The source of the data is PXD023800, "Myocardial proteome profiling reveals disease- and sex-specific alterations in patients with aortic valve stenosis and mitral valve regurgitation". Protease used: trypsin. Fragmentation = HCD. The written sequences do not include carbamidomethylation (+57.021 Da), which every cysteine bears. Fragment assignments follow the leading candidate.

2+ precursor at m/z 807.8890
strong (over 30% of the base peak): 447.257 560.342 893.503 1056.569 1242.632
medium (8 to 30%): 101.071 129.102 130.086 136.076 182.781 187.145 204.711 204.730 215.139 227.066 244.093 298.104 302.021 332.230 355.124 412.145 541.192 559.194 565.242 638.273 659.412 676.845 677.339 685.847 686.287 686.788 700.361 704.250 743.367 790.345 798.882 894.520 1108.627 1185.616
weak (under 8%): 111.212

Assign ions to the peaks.
447.257 is y4 | 893.503 is y8 | 1056.569 is y9 | 560.342 is y5 | 1242.632 is y11 | 355.124 is b3-H2O | 332.230 is y3 | 677.339 is y12-NH3^2 | 412.145 is b4-H2O | 659.412 is y6 | 676.845 is y12-H2O^2 | 101.071 is immonium Q | 798.882 is prec-H2O^2 | 129.102 is y1-H2O | 541.192 is b5-H2O | 244.093 is int(DQ) | 136.076 is immonium Y | 227.066 is b2-H2O | 1185.616 is y10 | 704.250 is b6-H2O | 559.194 is b5 | 130.086 is y1-NH3 | 743.367 is y13^2 | 685.847 is y12^2

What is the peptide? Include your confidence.
  EDQGEYSFVIDGKK (prob. 0.99)

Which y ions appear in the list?
y3, y4, y5, y6, y8, y9, y10, y11, y12 and y13.

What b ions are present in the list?
b5.